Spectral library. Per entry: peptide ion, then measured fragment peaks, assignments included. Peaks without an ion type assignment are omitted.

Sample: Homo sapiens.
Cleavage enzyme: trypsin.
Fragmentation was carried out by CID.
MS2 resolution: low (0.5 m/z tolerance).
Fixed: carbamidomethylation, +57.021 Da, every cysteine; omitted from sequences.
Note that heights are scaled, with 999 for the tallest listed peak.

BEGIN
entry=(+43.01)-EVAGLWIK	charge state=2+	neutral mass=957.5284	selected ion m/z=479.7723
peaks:
145.0; 32 <a1>
147.1; 75 <y1>
173.0; 232 <b1>
244.1; 39 <a2>
260.3; 63 <y2>
272.1; 435 <b2>
343.2; 645 <b3>
400.2; 94 <b4>
401.3; 18 <b4 isotope>
446.3; 194 <y3>
447.1; 31 <y3 isotope>
470.9; 162 <prec-H2O++>
513.2; 119 <b5>
559.3; 103 <y4>
560.3; 19 <y4 isotope>
616.4; 999 <y5>
617.4; 199 <y5 isotope>
687.4; 609 <y6>
688.4; 156 <y6 isotope>
699.3; 77 <b6>
700.3; 22 <b6 isotope>
786.5; 529 <y7>
787.5; 132 <y7 isotope>
812.4; 314 <b7>
813.4; 64 <b7 isotope>
END
ID confidence: very likely, 90%

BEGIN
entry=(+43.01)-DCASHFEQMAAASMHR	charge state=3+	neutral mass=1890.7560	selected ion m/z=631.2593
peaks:
443.3; 218 <y3>
509.8; 331 <b8++>
530.3; 719 <y4>
531.4; 192 <y4 isotope>
575.3; 632 <b9++>
578.7; 965 <y15+++>
601.3; 999 <y5>
602.2; 274 <y5 isotope>
611.0; 838 <b10++>
646.3; 189 <b11++>
672.4; 996 <y6>
673.3; 192 <y6 isotope>
743.3; 600 <y7>
752.1; 490 <y13++>
787.5; 319 <y14++>
890.3; 318 <b7>
1018.4; 849 <b8>
1019.4; 274 <b8 isotope>
END
ID confidence: very likely, 85%